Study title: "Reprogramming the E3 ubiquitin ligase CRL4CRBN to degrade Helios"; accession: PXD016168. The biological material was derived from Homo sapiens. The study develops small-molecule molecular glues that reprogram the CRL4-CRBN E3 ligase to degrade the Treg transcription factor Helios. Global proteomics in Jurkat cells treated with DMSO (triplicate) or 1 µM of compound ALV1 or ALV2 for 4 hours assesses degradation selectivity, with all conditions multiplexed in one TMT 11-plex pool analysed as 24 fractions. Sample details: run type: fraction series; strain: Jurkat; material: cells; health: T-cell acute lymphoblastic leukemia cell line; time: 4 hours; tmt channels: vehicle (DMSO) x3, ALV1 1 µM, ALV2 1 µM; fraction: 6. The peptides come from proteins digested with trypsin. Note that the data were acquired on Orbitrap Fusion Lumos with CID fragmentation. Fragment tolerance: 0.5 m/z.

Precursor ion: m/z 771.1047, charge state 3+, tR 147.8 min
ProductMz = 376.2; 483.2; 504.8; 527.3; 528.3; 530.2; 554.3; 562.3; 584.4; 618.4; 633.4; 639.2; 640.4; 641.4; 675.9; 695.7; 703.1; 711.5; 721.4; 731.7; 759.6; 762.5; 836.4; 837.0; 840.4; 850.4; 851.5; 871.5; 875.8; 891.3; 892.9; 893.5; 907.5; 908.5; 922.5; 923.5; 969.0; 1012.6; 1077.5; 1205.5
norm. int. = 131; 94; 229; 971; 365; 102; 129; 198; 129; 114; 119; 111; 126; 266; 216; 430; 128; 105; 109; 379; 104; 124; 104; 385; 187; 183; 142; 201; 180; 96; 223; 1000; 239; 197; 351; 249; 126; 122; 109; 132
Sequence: (tmt)-LQIGPPSPGEAQGPLLPSPAR
Conf.: 0.90
Modified residues: a TMT 6/10/11-plex tag on the N-terminus | Monoisotopic mass: 2310.2899 Da | Matched intensity: 52% | Bond coverage: 10 of 20 | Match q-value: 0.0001 | Protein match: Nck-associated protein 5-like (NCKAP5L, Q9HCH0) | Position in protein: 434-454 | Precursor neutral mass: 2310.292 Da
Peaks accounted for: y(5) (527.3), y(5) M+1 (528.3), b(3) (584.4), y(12)^2+ (618.4), b(11)^2+ (639.2), y(6) (640.4), b(4) (641.4), y(14)^2+ (695.7), b(12)^2+ (703.1), b(5)-17 (721.4), b(13)^2+ (731.7), b(15)^2+ or y(17)^2+ (836.4), y(8) (850.4), b(16)^2+ (892.9), y(9) (907.5), b(7) (922.5), b(7) M+1 (923.5), b(10) (1205.5)